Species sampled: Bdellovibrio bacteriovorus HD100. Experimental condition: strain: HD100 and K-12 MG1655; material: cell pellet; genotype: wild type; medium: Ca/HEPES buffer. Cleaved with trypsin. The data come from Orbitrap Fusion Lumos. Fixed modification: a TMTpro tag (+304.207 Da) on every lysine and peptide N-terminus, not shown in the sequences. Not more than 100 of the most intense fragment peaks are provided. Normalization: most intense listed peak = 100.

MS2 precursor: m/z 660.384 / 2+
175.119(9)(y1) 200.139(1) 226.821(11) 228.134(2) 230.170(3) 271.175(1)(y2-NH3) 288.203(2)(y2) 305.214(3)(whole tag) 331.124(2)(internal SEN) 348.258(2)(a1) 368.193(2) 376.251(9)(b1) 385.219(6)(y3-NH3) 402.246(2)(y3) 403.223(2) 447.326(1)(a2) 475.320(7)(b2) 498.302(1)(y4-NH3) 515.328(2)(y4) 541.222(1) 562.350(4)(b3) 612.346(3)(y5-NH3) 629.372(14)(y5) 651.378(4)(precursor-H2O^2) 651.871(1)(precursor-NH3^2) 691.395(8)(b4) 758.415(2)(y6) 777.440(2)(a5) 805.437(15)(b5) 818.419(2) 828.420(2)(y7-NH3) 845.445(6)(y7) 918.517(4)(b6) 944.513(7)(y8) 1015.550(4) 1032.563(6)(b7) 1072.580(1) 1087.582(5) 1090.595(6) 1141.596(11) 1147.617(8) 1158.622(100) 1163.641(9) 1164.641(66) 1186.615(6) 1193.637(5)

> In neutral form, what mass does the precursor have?
The expression (m/z − 1.00728) × 2 evaluates to 1318.753 Da.

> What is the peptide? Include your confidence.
{"AVSENLNLR": "99%"}